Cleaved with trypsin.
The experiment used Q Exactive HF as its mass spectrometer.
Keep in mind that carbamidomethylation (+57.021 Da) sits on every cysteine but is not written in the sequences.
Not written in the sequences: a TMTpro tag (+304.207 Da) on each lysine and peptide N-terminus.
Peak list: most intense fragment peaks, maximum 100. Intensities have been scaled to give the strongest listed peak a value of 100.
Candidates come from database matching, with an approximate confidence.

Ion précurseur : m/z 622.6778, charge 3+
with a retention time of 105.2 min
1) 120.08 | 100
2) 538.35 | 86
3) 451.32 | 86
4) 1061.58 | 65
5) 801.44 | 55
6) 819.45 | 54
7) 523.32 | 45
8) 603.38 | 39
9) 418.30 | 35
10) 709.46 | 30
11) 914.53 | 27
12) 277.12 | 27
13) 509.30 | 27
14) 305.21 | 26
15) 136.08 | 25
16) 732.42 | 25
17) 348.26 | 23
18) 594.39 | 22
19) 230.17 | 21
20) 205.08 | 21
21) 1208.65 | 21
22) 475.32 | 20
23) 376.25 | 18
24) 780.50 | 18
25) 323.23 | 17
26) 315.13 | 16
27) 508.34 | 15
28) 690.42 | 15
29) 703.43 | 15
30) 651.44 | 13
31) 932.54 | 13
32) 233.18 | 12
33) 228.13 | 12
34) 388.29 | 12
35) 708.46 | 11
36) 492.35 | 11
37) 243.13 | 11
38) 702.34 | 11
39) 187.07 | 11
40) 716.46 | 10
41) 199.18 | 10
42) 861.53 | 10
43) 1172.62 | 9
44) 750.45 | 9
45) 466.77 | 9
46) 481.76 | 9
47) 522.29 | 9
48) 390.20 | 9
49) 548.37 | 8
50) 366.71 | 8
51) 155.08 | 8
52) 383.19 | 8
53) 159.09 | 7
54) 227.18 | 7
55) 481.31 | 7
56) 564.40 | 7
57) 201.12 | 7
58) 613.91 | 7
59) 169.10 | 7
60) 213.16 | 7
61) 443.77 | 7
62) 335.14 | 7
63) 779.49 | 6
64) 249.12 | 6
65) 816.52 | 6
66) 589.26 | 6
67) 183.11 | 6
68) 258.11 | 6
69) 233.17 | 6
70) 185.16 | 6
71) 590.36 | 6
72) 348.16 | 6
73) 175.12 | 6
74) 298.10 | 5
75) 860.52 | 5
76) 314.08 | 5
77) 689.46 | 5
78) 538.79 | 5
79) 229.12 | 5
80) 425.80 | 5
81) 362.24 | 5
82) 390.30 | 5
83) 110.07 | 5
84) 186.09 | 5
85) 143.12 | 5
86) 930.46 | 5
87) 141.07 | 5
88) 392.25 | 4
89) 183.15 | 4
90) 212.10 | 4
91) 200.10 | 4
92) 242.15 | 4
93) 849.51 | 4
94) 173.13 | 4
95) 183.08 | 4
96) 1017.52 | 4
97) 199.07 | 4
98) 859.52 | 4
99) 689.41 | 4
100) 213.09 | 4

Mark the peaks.
y(2)+ 205.08, b(1)+ 418.30, b(2)+ 475.32, b(3)+ 603.38, b(4)+ 732.42, b(5)+ 819.45, b(6)+ 932.54, b(7)+ 1061.58, b(8)+ 1208.65, y(2)-H2O+ 187.07, y(3)-H2O+ 315.13, b(5)-H2O+ 801.44, b(6)-H2O+ 914.53, a(1)+ 390.30, LEF internal 390.20, imm. F 120.08, intact tag 305.21

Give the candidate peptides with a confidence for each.
- IGQESLEFILVQAD (secure, 99%)